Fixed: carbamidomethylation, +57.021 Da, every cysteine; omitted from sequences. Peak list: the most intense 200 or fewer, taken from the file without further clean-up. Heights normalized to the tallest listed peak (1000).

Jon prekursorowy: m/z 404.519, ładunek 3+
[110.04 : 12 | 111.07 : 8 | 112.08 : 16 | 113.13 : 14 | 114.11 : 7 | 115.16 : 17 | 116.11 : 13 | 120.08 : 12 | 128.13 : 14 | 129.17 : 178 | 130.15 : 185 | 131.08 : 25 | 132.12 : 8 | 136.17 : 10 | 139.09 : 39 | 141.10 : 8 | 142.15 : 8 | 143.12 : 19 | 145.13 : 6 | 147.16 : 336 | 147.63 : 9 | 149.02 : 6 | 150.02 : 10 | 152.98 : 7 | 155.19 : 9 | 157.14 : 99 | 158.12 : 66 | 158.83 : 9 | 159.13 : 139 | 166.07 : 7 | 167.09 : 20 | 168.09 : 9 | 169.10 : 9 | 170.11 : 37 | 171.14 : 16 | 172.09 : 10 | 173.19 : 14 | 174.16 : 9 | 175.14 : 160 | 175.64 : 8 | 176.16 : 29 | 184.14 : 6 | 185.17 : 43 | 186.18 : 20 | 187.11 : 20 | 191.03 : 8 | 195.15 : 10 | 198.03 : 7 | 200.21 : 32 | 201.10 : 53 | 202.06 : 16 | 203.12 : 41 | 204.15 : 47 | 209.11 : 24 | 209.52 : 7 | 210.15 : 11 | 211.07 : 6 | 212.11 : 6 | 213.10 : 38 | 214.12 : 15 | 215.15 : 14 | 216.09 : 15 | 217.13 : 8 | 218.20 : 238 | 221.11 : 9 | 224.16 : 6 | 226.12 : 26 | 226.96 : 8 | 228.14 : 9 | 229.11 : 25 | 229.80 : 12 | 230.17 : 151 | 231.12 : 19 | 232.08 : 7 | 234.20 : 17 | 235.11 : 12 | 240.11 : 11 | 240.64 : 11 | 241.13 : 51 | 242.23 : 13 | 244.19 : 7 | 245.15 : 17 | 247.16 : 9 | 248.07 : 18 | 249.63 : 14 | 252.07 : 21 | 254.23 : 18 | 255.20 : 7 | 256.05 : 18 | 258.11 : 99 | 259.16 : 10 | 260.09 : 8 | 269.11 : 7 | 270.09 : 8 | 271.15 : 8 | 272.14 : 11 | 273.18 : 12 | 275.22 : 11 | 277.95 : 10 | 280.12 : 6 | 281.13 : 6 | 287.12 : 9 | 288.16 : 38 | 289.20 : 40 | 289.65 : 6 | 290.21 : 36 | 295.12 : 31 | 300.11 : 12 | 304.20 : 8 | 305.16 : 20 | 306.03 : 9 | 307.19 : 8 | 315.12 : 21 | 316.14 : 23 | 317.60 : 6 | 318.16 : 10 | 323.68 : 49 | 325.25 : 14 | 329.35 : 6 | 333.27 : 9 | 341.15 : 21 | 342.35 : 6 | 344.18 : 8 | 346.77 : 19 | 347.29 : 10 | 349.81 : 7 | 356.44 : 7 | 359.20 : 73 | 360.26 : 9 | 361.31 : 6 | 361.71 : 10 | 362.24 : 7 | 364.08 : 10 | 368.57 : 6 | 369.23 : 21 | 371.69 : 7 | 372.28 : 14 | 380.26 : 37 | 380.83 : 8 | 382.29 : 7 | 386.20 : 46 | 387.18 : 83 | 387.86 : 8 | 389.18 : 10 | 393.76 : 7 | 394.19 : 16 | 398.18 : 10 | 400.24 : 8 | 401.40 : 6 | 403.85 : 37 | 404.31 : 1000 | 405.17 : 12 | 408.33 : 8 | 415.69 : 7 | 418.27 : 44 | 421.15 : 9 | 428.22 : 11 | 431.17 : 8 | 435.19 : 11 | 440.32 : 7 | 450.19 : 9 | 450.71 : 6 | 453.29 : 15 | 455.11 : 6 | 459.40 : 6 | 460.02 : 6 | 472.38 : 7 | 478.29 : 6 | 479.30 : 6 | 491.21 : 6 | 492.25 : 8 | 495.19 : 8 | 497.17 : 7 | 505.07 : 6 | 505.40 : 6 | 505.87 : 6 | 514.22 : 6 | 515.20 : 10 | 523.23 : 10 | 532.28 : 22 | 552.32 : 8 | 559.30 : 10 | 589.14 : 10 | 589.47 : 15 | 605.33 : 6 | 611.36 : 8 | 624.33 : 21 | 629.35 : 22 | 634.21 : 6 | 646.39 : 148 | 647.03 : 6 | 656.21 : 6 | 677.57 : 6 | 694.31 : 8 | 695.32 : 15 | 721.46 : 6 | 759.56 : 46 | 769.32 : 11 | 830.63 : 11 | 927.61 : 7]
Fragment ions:
  157.14 y1-H2O+
  175.14 y1+
  295.12 b2+
  323.68 y6++
  380.26 y7++
  418.27 y3+
  532.28 y4+
  646.39 y6+
  759.56 y7+
What it could be: {"M(+15.99)M(+15.99)SALGGNKDR": "99%"}
Mods: oxidation on M1 and oxidation on M2
Formula: C46H82N16O18S2
Calculated monoisotopic mass: 1210.5434 Da
Share of listed intensity explained: 11%
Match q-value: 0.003
Protein: Uncharacterized protein (AB1Y20_008974, A0AB34K2I1)
Measured neutral mass: 1210.535 Da

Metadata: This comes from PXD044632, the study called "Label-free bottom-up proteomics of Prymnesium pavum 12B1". Sample: Prymnesium parvum. Digestion enzyme: trypsin. Mass spectrometer Orbitrap Fusion, fragmentation HCD. Fragment tolerance: 0.5 m/z.